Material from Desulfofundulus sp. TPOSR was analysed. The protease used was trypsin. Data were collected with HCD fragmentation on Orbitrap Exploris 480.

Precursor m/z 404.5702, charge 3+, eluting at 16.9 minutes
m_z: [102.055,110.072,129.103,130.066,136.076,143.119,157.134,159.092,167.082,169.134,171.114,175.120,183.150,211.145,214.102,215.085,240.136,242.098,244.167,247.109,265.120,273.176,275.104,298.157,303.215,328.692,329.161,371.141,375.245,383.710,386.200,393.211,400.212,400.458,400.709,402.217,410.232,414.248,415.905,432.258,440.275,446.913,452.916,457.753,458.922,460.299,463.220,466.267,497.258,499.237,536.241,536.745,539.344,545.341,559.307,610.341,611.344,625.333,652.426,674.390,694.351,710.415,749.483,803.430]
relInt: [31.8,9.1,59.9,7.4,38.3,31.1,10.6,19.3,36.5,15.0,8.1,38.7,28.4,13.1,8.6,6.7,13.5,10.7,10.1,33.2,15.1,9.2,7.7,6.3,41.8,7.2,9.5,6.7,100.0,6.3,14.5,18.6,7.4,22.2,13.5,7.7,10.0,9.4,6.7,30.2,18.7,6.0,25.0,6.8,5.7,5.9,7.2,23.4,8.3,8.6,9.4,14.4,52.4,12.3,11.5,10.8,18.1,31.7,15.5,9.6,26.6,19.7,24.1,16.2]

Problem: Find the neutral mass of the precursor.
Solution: Neutral mass: 1210.689 Da; formula: (m/z − 1.00728) × 3.

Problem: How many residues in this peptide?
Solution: 10 amino acid residues.

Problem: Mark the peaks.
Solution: 175.120 = y1, 303.215 = y2, 440.275 = y3, 539.344 = y4, 652.426 = y5, 749.483 = y6, 375.245 = y6^2, 460.299 = y8^2, 463.220 = b4, 275.104 = b2-H2O, 102.055 = a1, 265.120 = a2, 110.072 = imm H, 136.076 = imm Y

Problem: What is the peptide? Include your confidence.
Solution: EYGIPIVHKR
Match probability: 0.99